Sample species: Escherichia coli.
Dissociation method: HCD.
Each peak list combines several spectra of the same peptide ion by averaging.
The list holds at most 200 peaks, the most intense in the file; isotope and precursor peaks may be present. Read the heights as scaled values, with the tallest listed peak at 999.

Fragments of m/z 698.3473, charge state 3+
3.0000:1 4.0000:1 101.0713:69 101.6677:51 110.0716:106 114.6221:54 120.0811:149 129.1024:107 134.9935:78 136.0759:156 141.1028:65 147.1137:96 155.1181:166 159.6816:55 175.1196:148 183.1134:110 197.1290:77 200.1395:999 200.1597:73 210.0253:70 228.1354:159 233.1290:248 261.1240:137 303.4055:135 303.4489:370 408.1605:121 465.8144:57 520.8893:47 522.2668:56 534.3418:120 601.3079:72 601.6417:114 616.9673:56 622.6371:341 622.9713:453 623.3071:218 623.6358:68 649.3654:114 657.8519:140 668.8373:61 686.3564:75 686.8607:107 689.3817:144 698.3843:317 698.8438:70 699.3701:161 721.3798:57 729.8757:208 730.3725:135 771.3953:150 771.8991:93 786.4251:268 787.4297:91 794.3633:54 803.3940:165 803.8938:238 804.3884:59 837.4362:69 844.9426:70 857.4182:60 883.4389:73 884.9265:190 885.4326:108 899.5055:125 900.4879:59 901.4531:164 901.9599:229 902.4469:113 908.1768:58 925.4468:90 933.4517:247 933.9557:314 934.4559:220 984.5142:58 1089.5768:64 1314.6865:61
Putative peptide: NIPYM[Oxidation]SGPQW[Trp->Kynurenin]LHDFVLR (almost certain)
Monoisotopic mass: 2092.0200 Da | Backbone bonds with an ion: 12 of 16 | From protein: UDP-N-acetylmuramate--L-alanyl-gamma-D-glutamyl-meso-2,6-diaminoheptandioate ligase (mpl, P37773) | Location: 85-101 | Order taken from the database: N1-I2, P8-Q9, F14-L16
Labelled peaks:
* 200.14 = a2
* 622.97 = y15+++ isotope
* 622.64 = y15+++
* 933.96 = y15++ isotope
* 786.43 = y6
* 233.13 = internal-PY-CO
* 933.45 = y15++
* 803.89 = y13++ isotope
* 901.96 = y15-CH4SO++ isotope
* 934.46 = y15++ 2nd isotope
* 623.31 = y15+++ 2nd isotope
* 729.88 = y12++
* 884.93 = y14++
* 803.39 = y13++
* 901.45 = y15-CH4SO++
* 228.14 = b2
* 136.08 = imm. Y
* 771.40 = y13-CH4SO++
* 120.08 = imm. F
* 175.12 = y1
* 657.85 = y10++
* 261.12 = internal-PY
* 730.37 = y12++ isotope
* 899.51 = y7
* 408.16 = internal-PYM[Oxidation]
* 534.34 = y4
* 649.37 = y5
* 902.45 = y15-CH4SO++ 2nd isotope
* 885.43 = y14++ isotope
* 686.86 = y11++ isotope
* 110.07 = imm. H
* 771.90 = y13-CH4SO++ isotope
* 787.43 = y6 isotope
* 686.36 = y11++
* 101.07 = imm. Q
* 623.64 = y15+++ 3rd isotope
* 1089.58 = y8
* 1314.69 = y10
* 804.39 = y13++ 2nd isotope